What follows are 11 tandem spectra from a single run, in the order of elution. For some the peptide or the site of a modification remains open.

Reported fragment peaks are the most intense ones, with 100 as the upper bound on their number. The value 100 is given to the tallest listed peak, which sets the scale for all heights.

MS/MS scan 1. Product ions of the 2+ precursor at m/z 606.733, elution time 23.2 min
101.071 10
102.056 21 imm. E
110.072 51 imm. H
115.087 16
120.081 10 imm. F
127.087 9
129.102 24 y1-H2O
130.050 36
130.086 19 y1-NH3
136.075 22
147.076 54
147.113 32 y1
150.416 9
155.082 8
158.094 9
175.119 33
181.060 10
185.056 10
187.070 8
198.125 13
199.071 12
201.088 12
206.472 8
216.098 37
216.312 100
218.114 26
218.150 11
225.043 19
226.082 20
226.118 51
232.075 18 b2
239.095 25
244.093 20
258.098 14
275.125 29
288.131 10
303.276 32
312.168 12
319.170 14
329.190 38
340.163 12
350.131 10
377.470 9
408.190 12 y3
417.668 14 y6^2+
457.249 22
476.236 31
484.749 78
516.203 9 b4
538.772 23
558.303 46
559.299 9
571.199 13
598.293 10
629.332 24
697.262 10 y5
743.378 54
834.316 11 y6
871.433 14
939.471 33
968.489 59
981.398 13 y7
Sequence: AC[+57.0215]FHC[+57.0215]ETC[+57.0215]K
ID confidence: strong, 90%
Not ruled out: none found
PTMs: carbamidomethylation on C2, carbamidomethylation on C5 and carbamidomethylation on C8 | Explained intensity: 17% | Order taken from the database: A1-C2, C5-E6, T7-C8
Another precursor seems to contribute: NEPQNATGAPGR/2 at m/z 606.29, with y1 175.12; b2 244.09; y5 457.25; y6 558.30; y7 629.33; y8 743.38; y9 871.43; y10 968.49

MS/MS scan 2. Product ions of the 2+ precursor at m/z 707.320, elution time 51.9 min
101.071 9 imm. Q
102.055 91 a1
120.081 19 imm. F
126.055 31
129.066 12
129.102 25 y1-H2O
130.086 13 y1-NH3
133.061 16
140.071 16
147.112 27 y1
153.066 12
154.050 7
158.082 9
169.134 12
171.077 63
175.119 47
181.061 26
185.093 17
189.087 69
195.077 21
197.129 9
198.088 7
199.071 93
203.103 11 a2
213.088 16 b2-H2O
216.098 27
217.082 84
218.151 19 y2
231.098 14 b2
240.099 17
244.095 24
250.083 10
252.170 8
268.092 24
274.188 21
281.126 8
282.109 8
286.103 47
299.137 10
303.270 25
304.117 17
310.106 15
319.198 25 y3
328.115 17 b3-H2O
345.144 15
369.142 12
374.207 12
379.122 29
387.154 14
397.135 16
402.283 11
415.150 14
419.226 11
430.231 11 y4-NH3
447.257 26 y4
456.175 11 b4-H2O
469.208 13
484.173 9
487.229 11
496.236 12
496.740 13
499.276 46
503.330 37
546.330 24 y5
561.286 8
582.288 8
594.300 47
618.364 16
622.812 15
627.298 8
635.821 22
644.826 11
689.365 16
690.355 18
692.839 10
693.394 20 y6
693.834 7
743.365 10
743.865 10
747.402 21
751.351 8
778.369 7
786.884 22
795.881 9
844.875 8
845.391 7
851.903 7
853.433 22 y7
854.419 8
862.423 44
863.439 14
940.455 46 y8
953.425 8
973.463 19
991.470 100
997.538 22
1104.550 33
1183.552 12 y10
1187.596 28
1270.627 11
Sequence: ETDQSC[+57.0215]FVQTAK
ID confidence: very strong, 99%
Not ruled out: none found
PTMs: carbamidomethylation on C6 | Explained intensity: 21% | Order taken from the database: E1-T2, D3-Q4

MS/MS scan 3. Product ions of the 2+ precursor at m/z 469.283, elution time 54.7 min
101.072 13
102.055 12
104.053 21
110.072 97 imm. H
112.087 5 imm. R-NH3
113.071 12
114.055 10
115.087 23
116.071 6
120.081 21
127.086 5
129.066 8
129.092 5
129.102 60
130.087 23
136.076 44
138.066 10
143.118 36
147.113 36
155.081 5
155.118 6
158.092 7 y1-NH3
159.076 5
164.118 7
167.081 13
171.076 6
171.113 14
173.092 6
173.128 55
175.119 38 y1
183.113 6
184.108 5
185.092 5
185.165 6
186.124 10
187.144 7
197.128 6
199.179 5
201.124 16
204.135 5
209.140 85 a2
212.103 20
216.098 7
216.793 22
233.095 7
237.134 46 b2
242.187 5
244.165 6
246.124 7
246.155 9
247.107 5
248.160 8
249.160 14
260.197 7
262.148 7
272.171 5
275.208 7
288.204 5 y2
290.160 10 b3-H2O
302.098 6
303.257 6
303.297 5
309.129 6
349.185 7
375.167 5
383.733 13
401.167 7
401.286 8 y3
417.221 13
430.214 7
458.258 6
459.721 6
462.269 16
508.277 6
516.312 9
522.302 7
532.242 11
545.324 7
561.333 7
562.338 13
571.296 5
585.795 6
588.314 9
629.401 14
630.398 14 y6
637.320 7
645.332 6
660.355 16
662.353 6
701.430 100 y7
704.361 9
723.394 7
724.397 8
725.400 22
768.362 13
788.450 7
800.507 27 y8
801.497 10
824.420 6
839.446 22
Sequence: HVAAASLIR
ID confidence: very strong, 99%
Not ruled out: none found
PTMs: none | Explained intensity: 31% | Order taken from the database: A4-S6

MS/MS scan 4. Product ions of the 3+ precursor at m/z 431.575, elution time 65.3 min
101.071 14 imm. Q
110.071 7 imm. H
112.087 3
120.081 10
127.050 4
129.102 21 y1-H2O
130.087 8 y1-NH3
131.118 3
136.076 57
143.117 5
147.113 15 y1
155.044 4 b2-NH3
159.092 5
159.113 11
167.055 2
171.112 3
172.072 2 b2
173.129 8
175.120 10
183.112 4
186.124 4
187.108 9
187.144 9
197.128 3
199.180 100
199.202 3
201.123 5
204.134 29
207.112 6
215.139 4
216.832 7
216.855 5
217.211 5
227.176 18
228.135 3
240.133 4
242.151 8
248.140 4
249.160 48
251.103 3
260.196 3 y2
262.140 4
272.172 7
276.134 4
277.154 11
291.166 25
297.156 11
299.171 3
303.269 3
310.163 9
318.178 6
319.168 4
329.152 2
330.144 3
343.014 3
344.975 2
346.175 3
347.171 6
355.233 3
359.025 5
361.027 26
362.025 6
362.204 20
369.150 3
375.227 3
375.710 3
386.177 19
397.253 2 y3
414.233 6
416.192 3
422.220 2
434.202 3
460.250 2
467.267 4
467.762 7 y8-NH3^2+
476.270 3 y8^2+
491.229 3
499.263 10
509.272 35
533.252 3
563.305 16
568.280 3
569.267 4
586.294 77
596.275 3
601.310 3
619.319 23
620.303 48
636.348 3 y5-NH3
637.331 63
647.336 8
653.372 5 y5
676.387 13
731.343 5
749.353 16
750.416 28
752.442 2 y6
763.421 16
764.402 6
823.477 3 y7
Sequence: GNGLQAVQQHIK
ID confidence: strong, 90%
Not ruled out: none found
PTMs: none | Explained intensity: 9% | Order taken from the database: G1-N2, G3-L4
Another precursor seems to contribute: IIQFASGK/2 at m/z 432.25, with y2 204.13; b2 227.18; y3 291.17; b3 355.23; y4 362.20; y5 509.27; y6 637.33; y7 750.42

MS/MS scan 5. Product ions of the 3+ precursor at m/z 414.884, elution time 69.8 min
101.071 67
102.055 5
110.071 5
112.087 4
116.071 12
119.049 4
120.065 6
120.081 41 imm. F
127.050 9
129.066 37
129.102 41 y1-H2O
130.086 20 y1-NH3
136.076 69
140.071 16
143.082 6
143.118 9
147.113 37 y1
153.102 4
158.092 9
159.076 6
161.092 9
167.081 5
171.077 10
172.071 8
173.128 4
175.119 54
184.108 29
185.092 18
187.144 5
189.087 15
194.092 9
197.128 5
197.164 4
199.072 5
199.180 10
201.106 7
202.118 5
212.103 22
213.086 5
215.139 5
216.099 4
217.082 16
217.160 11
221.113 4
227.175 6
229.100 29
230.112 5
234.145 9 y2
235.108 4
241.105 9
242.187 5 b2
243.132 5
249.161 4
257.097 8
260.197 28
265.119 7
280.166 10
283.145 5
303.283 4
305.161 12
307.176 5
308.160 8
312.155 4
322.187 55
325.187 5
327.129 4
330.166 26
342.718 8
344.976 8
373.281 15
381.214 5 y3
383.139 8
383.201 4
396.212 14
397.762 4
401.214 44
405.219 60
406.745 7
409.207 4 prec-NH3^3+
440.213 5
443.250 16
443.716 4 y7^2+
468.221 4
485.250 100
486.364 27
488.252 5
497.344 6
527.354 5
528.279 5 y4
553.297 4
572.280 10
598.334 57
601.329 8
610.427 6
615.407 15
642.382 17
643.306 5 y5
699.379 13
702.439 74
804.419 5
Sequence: KLDDKDFFSK
ID confidence: strong, 90%
Not ruled out: none found
PTMs: none | Explained intensity: 12% | Order taken from the database: K1-L2, D4-K5

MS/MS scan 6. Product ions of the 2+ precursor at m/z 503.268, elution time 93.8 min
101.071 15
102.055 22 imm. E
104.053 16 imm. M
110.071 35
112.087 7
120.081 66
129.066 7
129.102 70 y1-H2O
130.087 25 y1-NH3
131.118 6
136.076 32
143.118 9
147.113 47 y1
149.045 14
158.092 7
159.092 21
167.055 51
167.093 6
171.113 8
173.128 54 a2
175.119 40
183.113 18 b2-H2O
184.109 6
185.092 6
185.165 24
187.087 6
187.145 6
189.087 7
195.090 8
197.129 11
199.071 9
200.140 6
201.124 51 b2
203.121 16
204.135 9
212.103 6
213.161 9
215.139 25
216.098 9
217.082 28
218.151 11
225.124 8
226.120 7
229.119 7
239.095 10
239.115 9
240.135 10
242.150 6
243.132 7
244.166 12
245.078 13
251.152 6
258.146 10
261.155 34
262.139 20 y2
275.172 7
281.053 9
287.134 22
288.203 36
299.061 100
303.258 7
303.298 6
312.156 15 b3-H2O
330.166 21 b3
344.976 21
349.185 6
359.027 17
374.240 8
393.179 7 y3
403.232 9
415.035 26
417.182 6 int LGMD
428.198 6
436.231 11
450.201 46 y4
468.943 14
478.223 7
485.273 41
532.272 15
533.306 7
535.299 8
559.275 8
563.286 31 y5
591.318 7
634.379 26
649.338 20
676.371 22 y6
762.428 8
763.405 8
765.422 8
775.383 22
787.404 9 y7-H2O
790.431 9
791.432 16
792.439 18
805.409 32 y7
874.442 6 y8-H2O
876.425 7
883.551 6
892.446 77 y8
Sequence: ISELLGMDK
ID confidence: very strong, 99%
Not ruled out: none found
PTMs: none | Explained intensity: 33% | Order taken from the database: none

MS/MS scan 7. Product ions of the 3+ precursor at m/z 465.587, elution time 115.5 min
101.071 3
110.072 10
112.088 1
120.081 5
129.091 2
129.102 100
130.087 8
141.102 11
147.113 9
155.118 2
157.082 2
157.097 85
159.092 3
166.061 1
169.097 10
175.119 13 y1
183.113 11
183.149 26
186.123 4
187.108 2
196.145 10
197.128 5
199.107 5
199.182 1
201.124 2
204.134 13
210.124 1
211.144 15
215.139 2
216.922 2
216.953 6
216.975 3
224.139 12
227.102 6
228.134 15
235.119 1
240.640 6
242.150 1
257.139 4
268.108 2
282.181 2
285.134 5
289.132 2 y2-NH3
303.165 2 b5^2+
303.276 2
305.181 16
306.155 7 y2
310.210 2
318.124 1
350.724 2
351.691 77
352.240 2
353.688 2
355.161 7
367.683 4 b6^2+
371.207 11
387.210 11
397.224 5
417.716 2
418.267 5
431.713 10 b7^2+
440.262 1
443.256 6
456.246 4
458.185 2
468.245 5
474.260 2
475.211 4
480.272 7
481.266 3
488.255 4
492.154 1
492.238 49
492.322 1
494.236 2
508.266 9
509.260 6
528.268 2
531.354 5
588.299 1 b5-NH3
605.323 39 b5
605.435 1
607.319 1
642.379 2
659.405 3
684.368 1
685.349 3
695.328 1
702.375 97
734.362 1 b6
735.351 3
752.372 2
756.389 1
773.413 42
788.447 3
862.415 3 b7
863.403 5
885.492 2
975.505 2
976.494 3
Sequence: AEYLKEQVKMR
ID confidence: very weak, 35%
Not ruled out: none found

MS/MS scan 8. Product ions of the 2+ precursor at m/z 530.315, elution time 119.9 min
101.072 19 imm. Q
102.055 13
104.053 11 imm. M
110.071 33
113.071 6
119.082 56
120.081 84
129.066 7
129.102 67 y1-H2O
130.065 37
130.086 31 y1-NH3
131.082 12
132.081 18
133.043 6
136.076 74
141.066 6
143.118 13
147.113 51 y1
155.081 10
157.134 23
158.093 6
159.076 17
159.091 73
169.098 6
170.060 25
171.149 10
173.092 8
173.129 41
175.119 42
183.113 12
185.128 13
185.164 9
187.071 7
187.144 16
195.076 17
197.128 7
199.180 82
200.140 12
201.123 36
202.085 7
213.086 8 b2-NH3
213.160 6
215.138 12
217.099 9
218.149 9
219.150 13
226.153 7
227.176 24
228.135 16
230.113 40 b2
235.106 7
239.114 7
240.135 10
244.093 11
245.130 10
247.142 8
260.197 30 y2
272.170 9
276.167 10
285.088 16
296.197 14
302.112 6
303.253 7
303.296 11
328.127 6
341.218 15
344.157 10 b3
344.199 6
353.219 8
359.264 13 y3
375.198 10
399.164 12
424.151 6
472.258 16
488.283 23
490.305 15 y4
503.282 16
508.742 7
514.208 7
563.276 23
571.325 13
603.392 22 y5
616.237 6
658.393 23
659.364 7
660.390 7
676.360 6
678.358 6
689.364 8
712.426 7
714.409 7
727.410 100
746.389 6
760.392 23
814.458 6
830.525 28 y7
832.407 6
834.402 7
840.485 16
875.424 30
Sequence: TQNIIMVLK
ID confidence: strong, 90%
Not ruled out: none found
PTMs: none | Explained intensity: 19% | Order taken from the database: T1-Q2

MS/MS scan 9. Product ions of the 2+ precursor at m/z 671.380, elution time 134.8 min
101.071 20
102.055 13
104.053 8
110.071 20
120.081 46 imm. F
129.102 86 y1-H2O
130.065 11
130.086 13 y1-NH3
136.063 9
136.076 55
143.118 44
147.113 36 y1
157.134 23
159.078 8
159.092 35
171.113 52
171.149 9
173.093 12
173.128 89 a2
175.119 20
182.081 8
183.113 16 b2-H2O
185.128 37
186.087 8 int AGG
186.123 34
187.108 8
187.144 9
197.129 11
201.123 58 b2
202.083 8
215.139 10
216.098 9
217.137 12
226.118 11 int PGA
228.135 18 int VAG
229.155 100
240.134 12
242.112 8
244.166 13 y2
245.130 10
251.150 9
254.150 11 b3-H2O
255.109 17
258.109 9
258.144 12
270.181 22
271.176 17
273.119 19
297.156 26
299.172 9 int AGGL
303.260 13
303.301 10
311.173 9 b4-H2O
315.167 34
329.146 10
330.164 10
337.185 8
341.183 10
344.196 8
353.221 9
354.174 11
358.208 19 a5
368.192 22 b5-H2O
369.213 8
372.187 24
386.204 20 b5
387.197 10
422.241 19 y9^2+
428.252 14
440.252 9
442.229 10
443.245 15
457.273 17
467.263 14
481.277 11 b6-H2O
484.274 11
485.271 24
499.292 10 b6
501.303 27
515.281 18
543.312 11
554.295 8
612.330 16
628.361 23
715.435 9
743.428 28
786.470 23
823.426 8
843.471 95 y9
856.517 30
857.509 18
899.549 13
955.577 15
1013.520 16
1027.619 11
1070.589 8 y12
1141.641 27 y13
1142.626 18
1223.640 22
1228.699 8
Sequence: TVAGGLPGAGLFGPK
ID confidence: strong, 90%
Not ruled out: none found
PTMs: none | Explained intensity: 33% | Order taken from the database: T1-V2, P7-G13

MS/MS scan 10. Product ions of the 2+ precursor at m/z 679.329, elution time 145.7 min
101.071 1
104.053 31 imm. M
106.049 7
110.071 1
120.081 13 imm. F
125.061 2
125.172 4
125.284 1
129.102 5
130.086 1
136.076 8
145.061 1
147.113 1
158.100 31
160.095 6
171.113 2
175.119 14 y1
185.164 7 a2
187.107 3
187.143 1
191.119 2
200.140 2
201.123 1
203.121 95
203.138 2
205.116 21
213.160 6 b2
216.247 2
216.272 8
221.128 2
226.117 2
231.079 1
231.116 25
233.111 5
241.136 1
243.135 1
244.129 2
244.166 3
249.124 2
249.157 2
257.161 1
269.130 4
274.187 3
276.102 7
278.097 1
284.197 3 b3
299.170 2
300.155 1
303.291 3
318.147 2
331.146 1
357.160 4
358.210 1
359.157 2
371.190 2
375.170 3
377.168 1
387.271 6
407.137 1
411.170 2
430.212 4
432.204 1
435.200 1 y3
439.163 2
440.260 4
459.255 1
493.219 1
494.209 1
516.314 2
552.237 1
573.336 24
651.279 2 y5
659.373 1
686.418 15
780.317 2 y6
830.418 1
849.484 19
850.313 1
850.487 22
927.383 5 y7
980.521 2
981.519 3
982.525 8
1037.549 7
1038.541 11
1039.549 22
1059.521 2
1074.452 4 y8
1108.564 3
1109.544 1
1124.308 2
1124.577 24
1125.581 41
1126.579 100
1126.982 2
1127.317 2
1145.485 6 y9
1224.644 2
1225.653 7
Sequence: VLAFFETDMER
ID confidence: strong, 90%
Not ruled out: none found
PTMs: none | Explained intensity: 13% | Order taken from the database: V1-L2, T7-D8, M9-E10

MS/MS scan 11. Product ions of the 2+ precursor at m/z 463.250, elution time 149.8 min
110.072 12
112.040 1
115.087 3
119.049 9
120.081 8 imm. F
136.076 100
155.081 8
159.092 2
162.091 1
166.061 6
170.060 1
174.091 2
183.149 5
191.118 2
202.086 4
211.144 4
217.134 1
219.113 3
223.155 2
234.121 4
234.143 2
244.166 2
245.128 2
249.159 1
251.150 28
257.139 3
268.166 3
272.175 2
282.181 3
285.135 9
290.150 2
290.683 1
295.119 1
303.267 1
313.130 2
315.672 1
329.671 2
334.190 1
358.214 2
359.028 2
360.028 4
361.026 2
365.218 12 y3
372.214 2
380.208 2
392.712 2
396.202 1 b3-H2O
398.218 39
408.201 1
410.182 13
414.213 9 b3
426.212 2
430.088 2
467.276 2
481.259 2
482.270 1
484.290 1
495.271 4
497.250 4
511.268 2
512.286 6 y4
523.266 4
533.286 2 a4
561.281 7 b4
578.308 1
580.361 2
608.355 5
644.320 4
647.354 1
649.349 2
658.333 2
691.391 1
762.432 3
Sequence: QERFAFK
ID confidence: weak, 55%
Not ruled out: none found

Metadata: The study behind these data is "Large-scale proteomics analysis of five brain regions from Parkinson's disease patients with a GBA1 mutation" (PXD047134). Sample: Homo sapiens. Non-targeted proteomics of post-mortem brain tissue from Parkinson's disease patients with a GBA1 mutation, idiopathic Parkinson's disease patients and matched controls. The study asks how protein levels and pathways differ between these groups across five brain regions. Recorded for this sample: material: brain tissue; clinical group: control. Digest: trypsin. For these measurements the instrument was Q Exactive HF and fragmentation was done by HCD.